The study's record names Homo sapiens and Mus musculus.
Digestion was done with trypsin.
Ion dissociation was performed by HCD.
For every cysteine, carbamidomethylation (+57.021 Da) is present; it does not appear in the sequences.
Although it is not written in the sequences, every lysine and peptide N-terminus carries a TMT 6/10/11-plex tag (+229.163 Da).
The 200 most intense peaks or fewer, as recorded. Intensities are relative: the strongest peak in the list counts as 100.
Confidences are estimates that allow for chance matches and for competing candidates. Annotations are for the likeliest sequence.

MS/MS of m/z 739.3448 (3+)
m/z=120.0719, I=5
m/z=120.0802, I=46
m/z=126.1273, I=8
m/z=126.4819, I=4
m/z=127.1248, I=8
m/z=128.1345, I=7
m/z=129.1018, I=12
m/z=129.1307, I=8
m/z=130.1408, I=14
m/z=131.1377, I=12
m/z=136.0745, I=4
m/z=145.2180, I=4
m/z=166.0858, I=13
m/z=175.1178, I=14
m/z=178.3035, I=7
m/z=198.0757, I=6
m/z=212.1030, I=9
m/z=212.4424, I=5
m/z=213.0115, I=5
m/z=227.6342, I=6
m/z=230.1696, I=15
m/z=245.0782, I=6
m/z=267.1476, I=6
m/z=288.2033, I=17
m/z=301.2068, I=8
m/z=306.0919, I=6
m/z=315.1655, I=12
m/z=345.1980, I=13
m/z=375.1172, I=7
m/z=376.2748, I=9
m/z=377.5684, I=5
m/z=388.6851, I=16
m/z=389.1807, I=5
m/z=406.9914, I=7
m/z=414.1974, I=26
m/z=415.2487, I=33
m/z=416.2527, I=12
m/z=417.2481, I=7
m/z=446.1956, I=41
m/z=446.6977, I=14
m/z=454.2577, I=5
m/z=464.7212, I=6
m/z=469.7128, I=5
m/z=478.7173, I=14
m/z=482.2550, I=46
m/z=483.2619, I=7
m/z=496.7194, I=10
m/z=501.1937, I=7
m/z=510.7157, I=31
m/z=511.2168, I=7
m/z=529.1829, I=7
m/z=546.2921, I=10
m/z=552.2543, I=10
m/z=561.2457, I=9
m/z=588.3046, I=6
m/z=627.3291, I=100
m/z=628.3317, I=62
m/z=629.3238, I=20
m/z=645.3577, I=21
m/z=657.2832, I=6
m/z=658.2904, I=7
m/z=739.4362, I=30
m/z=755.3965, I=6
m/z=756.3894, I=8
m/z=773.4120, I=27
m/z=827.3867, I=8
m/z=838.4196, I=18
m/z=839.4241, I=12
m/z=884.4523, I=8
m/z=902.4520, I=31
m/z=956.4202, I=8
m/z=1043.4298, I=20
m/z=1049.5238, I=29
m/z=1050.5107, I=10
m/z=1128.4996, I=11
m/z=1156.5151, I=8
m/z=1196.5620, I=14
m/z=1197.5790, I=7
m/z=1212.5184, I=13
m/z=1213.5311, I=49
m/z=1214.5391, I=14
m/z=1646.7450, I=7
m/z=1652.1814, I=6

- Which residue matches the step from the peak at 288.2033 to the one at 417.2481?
  The gap equals 129.0448 and corresponds to glutamate (E), which has a residue mass of 129.0426.

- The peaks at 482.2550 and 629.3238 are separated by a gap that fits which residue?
  For a gap of 147.0688, the match is phenylalanine (F), with residue mass 147.0684.

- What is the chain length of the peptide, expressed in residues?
  15 residues long.

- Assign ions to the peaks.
  y1 at 175.12, y2 at 288.20, y3 at 417.25, y4 at 546.29, y5 at 645.36, y6 at 773.41, y7 at 902.45, y8 at 1049.52, b1 at 345.20, b2 at 482.26, b3 at 629.32, b3 2+ at 315.17, b4 2+ at 388.69, b5 2+ at 446.20, b6 2+ at 510.72, y6-H2O at 755.40, y6-NH3 at 756.39, y7-H2O at 884.45, b5-CH4SO at 827.39, a2 at 454.26, internal-DE at 245.08, immonium F at 120.08, cleaved tag at 230.17, reporter at 126.13, reporter at 127.12, reporter at 128.13, reporter at 129.13, reporter at 130.14, reporter at 131.14, b5 2+ M+1 at 446.70, b2 M+1 at 483.26, b6 2+ M+1 at 511.22

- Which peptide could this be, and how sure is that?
  DHFM(ox)DEFFEQVEEIR
Posterior probability: 99%

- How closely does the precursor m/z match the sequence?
  Against the calculated m/z of 739.3438, the error is +1.4 ppm.

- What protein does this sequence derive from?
  Syntaxin-1B (STX1B, P61266, Homo sapiens), residues 26 to 40.

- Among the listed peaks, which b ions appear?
  b1, b2, b3, b4, b5 and b6.

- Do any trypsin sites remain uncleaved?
  None.